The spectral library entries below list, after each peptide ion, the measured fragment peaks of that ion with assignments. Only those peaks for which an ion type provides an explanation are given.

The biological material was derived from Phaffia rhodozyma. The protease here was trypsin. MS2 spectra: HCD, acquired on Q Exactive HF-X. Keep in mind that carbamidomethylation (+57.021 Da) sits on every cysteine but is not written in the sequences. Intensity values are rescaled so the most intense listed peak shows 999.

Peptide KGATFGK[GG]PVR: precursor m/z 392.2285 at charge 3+
120.081   239 [b3-H2O++],
158.093   46 [y1-NH3],
175.119   517 [y1],
186.124   280 [b2],
257.161   65 [b3],
274.187   93 [y2],
340.198   64 [b4-H2O],
353.230   47 [y3-H2O],
354.212   88 [y3-NH3],
358.209   63 [b4],
371.240   999 [y3],
562.299   105 [b6],
670.394   76 [y5]
Confidence: near certain

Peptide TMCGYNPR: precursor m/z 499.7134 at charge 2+
133.043   265 [immonium C(cam)],
136.076   69 [immonium Y],
175.119   128 [y1],
205.100   600 [a2],
233.095   105 [b2],
255.145   100 [y2-NH3],
272.171   151 [y2],
383.668   138 [y6++],
386.215   80 [y3],
549.277   96 [y4],
606.299   457 [y5],
749.305   46 [y6-NH3],
766.330   999 [y6],
897.370   42 [y7]
Confidence: near certain

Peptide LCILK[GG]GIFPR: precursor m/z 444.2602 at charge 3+
120.081   251 [immonium F],
133.043   38 [immonium C(cam)],
175.119   254 [y1],
199.180   156 [int(IL-CO)],
227.175   60 [int(IL)],
246.127   344 [a2],
255.145   149 [y2-NH3],
272.172   358 [y2],
274.122   730 [b2],
300.167   39 [int(K[GG]G)],
356.229   39 [int(LK[GG])],
387.206   386 [b3],
402.211   61 [y3-NH3],
413.250   73 [int(LK[GG]G)],
416.244   116 [y6++],
419.240   633 [y3],
469.314   67 [int(ILK[GG])],
472.297   39 [a4],
472.785   63 [y7++],
500.290   81 [b4],
532.324   217 [y4],
589.345   999 [y5],
831.481   153 [y6],
944.566   115 [y7]
Confidence: near certain

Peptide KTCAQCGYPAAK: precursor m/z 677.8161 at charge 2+
129.102   878 [y1-H2O],
130.086   141 [y1-NH3],
136.076   141 [immonium Y],
147.113   396 [y1],
169.097   138 [int(PA)],
200.140   81 [y2-H2O],
212.139   84 [b2-H2O],
218.150   477 [y2],
230.150   134 [b2],
240.134   175 [int(PAA)],
262.085   62 [int(TC)],
289.187   100 [y3],
333.122   61 [int(TCA)],
360.133   74 [int(CAQ)],
386.240   999 [y4],
485.199   80 [b8++],
524.726   67 [b9-H2O++],
549.303   84 [y5],
589.275   61 [b5],
606.326   128 [y6],
668.810   98 [precursor-H2O++],
669.308   122 [precursor-NH3++],
766.357   201 [y7],
806.328   109 [b7],
877.388   73 [y8-NH3],
894.414   106 [y8],
941.397   83 [a8],
951.387   75 [b8-H2O],
952.369   78 [b8-NH3],
965.454   168 [y9],
969.390   428 [b8],
1125.480   266 [y10],
1137.484   125 [b10],
1208.518   106 [b11],
1226.531   280 [y11]
Confidence: near certain